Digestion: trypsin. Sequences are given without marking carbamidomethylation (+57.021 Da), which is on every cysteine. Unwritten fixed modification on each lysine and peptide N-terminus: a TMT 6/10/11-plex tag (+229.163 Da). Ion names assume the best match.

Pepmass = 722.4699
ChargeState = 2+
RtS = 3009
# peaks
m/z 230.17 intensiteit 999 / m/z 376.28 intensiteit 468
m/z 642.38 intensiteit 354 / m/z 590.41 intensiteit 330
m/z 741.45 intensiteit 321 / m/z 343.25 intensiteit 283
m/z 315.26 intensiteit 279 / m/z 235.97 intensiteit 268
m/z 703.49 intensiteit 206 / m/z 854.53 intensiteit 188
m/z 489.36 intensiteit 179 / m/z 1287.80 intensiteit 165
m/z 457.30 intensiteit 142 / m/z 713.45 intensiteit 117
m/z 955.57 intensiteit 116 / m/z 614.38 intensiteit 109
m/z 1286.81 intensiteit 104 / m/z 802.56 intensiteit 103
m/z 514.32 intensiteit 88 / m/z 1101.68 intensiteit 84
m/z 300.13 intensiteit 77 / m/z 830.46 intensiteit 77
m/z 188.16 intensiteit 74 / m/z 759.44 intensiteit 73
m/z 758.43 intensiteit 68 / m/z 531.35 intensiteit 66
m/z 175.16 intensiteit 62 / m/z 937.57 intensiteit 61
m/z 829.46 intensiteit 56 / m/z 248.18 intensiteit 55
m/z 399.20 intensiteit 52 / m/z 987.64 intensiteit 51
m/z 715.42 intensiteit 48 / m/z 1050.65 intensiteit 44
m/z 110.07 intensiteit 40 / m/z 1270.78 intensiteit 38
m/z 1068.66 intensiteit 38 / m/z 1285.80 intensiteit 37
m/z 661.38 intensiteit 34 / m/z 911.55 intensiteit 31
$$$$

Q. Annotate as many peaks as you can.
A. 230.17 tag ion | 300.13 NGQ internal | 315.26 a1 | 343.25 b1 | 376.28 y1 | 399.20 NGQV internal | 457.30 b2 | 489.36 y2 | 514.32 b3 | 590.41 y3 | 614.38 a4 | 642.38 b4 | 703.49 y4 | 713.45 a5 | 741.45 b5 | 802.56 y5 | 854.53 b6 | 937.57 b7-H2O | 955.57 b7 | 987.64 y7 | 1050.65 b8-H2O | 1068.66 b8 | 1101.68 y8

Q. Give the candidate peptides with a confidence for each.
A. INGQVITIK
Estimated confidence: high, 99%
Other contenders: none

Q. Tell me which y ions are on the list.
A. y1, y2, y3, y4, y5, y7 and y8.

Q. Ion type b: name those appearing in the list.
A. b1, b2, b3, b4, b5, b6, b7 and b8.

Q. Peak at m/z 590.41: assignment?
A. You are looking at y3 at m/z 590.41, which corresponds to the last 3 residues (TIK), charge 1+.